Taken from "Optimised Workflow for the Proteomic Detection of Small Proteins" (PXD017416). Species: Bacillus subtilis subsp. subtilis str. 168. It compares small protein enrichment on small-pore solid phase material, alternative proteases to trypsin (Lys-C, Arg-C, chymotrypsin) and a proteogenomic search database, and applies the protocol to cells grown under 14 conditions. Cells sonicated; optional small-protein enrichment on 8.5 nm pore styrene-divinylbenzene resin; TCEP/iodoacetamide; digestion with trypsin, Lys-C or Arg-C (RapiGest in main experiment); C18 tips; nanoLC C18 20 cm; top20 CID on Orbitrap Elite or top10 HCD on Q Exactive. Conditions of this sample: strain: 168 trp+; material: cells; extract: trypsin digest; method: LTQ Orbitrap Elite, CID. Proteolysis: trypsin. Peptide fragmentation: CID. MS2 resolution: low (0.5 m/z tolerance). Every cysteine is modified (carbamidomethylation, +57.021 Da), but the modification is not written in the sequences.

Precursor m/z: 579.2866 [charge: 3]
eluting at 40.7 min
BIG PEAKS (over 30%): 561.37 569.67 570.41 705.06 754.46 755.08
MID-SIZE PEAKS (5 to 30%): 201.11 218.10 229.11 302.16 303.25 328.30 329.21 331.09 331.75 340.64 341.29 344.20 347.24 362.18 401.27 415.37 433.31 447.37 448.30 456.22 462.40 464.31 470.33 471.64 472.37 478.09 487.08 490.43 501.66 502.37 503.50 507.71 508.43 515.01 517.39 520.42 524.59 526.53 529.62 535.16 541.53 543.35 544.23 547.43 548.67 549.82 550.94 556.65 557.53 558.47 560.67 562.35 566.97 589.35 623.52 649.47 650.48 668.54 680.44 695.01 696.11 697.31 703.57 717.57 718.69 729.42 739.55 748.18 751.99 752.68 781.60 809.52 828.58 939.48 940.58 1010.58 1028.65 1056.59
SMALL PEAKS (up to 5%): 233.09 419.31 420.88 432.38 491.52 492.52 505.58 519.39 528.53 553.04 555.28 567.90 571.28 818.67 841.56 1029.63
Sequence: DIVYIEHADHPDRR
Posterior probability: 99%
Modifications: none; Theoretical neutral mass: 1734.8438 Da; Error: -3.3 ppm; Share of listed intensity explained: 29%; Source protein: Isoleucine--tRNA ligase (ileS, Q45477); Residues: 725-738; Stretches of unproven order: D1-I2, H7-D9, P11-D12
Peak assignments: 201.11 is a2, 229.11 is b2, 328.30 is b3, 331.09 is y2, 340.64 is y5++, 462.40 is b8-H2O++, 502.37 is y8++, 503.50 is y12+++, 543.35 is y4, 566.97 is y9++, 623.52 is y10++, 680.44 is y5, 703.57 is b12++, 705.06 is y11++, 754.46 is y12++, 1056.59 is b9